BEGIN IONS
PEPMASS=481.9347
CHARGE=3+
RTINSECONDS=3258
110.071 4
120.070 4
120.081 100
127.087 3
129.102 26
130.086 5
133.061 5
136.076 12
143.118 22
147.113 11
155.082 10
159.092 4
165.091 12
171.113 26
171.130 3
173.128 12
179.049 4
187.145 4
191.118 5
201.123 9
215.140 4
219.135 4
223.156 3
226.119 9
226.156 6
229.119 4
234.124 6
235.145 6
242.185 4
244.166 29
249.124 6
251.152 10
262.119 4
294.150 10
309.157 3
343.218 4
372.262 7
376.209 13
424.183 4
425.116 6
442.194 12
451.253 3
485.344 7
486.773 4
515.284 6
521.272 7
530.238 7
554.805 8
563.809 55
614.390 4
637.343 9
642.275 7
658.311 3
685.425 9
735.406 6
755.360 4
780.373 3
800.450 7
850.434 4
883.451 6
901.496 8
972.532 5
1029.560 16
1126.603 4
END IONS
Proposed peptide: VAFPGATDAELKPK (99%)
Modifications: none
Calculated mass: 1442.7769 Da
Matched intensity: 69%
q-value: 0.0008
Measured neutral mass: 1442.782 Da
Assignments:
120.081 immonium F
563.809 y11(2+)
244.166 y2
171.113 b2
129.102 y1-H2O
143.118 a2
1029.560 y10
376.209 y11(3+)
442.194 int PGATD
147.113 y1
155.082 int PG
685.425 y6
637.343 y12(2+)
226.119 int PGA
554.805 y11-H2O(2+)
901.496 y8
800.450 y7
485.344 y4
372.262 y3
515.284 y10(2+)
226.156 y2-H2O
972.532 y9
130.086 y1-NH3
614.390 y5
242.185 int LK
486.773 y9(2+)
1126.603 y11
343.218 y6(2+)
127.087 int PG-CO
451.253 y8(2+)

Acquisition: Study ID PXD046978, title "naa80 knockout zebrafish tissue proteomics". The sample was taken from Danio rerio. Recorded for this sample: material: gut; genotype: wild type. Protease for the digest: trypsin. The instrument was Orbitrap Exploris 480, and the fragmentation method was HCD.